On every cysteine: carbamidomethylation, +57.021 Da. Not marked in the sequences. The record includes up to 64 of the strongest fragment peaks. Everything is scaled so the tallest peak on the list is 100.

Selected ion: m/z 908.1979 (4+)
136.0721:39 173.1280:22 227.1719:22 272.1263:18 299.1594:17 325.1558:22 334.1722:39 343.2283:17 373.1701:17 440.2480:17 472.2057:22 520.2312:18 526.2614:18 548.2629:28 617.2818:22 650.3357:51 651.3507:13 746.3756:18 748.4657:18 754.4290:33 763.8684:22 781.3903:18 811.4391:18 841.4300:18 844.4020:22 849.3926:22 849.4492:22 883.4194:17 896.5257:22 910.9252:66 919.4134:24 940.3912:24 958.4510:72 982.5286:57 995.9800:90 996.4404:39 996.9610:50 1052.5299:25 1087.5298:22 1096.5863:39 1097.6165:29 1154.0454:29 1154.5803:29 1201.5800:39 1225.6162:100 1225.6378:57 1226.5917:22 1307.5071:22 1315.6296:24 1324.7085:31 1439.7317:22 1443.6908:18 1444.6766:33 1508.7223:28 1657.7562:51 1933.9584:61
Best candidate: SLGIHVFDLNEVDSLGIYVDGADEINGHMQMIK
Match probability: 0.99
Modifications: none | Explained intensity: 50% | Bonds covered: 16 of 32 | Neutral mass: 3628.762 Da | Residues the ladder does not order: S1-F7, D8-L9, G16-I17, G21-A22, D23-I25, G27-H28, M29-K33
Peak identities: 173.13 a2, 272.13 internal-VDG, 472.21 internal-DLNE, 520.23 y14+++, 650.34 y5, 754.43 b7, 763.87 b14++, 844.40 y7, 883.42 y24+++, 910.93 y16++, 958.45 y8, 982.53 b9, 995.98 y18++, 1052.53 y19++, 1087.53 y20-NH3++, 1096.59 b10, 1225.62 b11, 1315.63 y11, 1324.71 b12, 1439.73 b13, 1443.69 y13, 1508.72 b14-H2O, 1657.76 y15

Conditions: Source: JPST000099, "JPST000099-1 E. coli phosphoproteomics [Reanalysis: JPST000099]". Organism: Escherichia coli. Sample details: extract: phosphopeptide enrichment. Protein digestion was performed with trypsin. What were the spectra measured on? TripleTOF 5600.